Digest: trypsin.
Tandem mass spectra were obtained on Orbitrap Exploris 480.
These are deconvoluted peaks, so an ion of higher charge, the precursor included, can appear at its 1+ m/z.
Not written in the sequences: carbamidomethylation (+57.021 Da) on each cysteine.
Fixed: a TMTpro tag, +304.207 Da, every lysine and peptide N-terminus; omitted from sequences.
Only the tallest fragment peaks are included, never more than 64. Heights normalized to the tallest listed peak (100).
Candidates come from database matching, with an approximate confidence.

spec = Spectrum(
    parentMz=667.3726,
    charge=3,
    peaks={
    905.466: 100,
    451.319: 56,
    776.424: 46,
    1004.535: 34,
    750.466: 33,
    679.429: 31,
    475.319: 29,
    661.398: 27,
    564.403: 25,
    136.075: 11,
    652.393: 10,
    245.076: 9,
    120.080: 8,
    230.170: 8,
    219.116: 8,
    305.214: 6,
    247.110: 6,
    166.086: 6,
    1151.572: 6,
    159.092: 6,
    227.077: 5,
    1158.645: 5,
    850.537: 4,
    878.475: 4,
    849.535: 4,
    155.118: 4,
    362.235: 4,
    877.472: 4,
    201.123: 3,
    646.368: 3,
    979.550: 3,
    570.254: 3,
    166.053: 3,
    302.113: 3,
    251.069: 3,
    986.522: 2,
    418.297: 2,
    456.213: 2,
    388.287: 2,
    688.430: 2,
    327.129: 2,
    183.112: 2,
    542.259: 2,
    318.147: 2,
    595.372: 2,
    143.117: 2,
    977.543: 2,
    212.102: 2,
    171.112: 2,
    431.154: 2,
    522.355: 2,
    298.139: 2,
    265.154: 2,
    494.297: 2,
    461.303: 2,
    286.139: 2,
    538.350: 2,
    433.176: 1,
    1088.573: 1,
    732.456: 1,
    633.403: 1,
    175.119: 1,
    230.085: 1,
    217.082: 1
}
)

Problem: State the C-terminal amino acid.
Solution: Lysine, K.

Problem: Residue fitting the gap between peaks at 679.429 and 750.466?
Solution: Peak-to-peak difference 71.037; matches alanine (A), residue mass 71.037.

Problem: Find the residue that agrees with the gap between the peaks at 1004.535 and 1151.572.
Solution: Subtraction gives 147.037, which matches the residue mass of methionine (M) with oxidation (147.035).

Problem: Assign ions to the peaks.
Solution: 143.117 [int. VA-CO], 159.092 [imm(W)], 171.112 [int. VA], 217.082 [int. DE-CO], 219.116 [int. VM(ox)-CO], 245.076 [int. DE], 247.110 [int. VM(ox)], 286.139 [int. VAD], 302.113 [int. WD], 305.214 [cleaved tag], 318.147 [int. M(ox)VA], 362.235 [b1], 431.154 [int. WDE], 433.176 [int. M(ox)VAD], 451.319 [y1], 475.319 [b2], 564.403 [y2], 633.403 [a3], 661.398 [b3], 679.429 [y3], 732.456 [y4-H2O], 750.466 [y4], 776.424 [b4], 849.535 [y5], 877.472 [a5], 905.466 [b5], 979.550 [y6-NH3], 986.522 [b6-H2O], 1004.535 [b6], 1151.572 [b7]

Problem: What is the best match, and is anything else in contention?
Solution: GLWDEVM(ox)VADLK
Posterior probability: 99%

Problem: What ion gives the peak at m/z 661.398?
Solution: Assignment for m/z 661.398: b3, i.e. the first 3 residues (GLW), charge 1+.

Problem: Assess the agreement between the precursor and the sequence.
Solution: theoretical_mz=667.3721; error=+0.7 ppm.

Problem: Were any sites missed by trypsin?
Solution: None.

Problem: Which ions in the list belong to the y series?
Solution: y1, y2, y3, y4 and y5.